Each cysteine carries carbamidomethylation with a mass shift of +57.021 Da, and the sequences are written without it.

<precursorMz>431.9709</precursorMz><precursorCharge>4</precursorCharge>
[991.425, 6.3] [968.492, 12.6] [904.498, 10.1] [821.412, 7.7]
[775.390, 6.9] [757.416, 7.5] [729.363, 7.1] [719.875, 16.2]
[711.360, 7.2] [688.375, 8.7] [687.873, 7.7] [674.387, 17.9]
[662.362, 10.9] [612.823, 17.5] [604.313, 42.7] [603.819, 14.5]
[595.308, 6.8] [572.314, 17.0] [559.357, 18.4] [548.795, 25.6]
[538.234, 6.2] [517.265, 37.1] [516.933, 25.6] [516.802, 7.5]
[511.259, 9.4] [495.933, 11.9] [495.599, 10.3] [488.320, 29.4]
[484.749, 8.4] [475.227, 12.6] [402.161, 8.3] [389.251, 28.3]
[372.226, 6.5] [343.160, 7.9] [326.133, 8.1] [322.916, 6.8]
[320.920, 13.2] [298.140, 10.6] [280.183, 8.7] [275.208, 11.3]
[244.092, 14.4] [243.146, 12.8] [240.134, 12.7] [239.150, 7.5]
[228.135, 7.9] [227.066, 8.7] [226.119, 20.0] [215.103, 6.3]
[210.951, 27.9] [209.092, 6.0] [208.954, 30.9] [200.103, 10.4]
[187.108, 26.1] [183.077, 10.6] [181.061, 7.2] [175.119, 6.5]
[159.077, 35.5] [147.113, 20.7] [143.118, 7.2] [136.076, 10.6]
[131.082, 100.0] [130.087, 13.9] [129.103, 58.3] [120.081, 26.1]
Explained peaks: 147.11 (y1); 275.21 (y2); 389.25 (y3); 488.32 (y4); 559.36 (y5); 280.18 (y5 2+); 674.39 (y6); 821.41 (y7); 968.49 (y8); 484.75 (y8 2+); 548.80 (y9 2+); 612.82 (y10 2+); 662.36 (y11 2+); 719.88 (y12 2+); 159.08 (b2); 402.16 (b4); 129.10 (y1-H2O); 130.09 (y1-NH3); 372.23 (y3-NH3); 757.42 (y7-CH4SO); 603.82 (y10-H2O 2+); 604.31 (y10-NH3 2+); 687.87 (y12-CH4SO 2+); 711.36 (y12-NH3 2+); 775.39 (y13-NH3 2+); 131.08 (a2); 187.11 (int DV-CO); 200.10 (int AQ); 215.10 (int DV); 228.14 (int VQ); 243.15 (int NK); 244.09 (int QD); 343.16 (int QDV); 538.23 (int KFM(ox)D); 120.08 (imm. F); 688.38 (y12-CH4SO 2+ iso1)
Rank 1: SAQDVQKFM(ox)DAVNKK, confident
Modified residues: oxidation on M9
Chemical formula: C73H121N21O25S
Precursor error: -1.1 ppm
Explained intensity: 65%
Source protein: Histone-lysine N-methyltransferase SETDB1 (SETDB1, Q15047)
Location: 160-174
Protein's organism: Homo sapiens
Precursor neutral mass: 1723.854 Da
Residues the ladder does not order: S1-A2

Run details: The sample under study is from Homo sapiens. Protease: trypsin. Fragment ions were generated by HCD.